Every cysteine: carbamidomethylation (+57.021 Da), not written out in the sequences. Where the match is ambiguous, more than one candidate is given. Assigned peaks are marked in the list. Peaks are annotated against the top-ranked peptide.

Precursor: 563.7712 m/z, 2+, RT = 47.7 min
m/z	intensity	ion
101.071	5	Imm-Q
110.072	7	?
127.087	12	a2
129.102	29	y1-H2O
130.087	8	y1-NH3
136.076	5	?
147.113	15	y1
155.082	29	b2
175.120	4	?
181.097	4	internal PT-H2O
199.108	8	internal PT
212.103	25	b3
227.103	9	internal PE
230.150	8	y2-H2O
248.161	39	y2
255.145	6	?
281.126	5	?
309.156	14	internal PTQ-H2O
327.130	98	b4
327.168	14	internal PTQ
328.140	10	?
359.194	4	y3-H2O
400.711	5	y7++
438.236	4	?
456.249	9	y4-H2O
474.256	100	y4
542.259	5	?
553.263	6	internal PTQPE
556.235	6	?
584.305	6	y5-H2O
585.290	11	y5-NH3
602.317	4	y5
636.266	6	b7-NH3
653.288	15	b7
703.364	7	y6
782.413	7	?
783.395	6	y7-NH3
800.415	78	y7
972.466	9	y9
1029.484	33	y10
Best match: PGGDPTQPETK, very high, 99%
Modifications: none; Molecular formula: C47H75N13O19; Theoretical neutral mass: 1125.5302 Da; From protein: Elongation factor EFG domain-containing protein (DPMN_107684, A0A9D4QL98); Precursor neutral mass: 1125.528 Da; Termini: one end was not made by the enzyme

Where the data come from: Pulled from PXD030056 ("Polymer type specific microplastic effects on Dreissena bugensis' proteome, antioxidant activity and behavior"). The biological material was derived from Dreissena rostriformis bugensis. Experimental condition: material: digestive gland. enzyme=trypsin. MS/MS acquired on Q Exactive HF-X.